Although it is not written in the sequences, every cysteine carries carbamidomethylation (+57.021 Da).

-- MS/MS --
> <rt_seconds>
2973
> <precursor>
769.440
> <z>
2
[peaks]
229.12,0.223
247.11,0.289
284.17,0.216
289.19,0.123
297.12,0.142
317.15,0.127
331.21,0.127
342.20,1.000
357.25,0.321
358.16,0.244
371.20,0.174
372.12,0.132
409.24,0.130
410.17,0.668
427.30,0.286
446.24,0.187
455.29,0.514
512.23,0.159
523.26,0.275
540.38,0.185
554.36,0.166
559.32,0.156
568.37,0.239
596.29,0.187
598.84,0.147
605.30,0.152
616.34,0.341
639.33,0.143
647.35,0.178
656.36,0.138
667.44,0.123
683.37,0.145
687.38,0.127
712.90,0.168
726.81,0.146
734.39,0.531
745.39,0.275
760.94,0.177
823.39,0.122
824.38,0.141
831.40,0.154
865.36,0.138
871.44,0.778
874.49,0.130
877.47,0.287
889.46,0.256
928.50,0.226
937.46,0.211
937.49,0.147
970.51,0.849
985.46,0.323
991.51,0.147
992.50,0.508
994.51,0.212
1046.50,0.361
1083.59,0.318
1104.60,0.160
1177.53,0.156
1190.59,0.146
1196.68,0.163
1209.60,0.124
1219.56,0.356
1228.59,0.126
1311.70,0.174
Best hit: LLDLIVHSLYSHK (confident, 99%)
Modifications: none
Calculated monoisotopic mass: 1536.8664 Da
Bond coverage: 10 of 12
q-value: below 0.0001
Observed mass: 1536.865 Da
Annotation: 284.17 y2, 342.20 b3, 371.20 y3, 455.29 b4, 540.38 a5, 568.37 b5, 598.84 y10++, 647.35 y5, 656.36 y11++, 667.44 b6, 687.38 b12-H2O++, 712.90 y12++, 734.39 y6, 871.44 y7, 970.51 y8, 1083.59 y9, 1196.68 y10, 1311.70 y11

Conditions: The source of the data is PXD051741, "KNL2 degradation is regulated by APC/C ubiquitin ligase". The specimen is from Arabidopsis thaliana. Sample conditions: extract: IgG bead affinity purification, in-gel tryptic digest. Enzyme used for proteolysis: trypsin. The instrument in this experiment was maXis.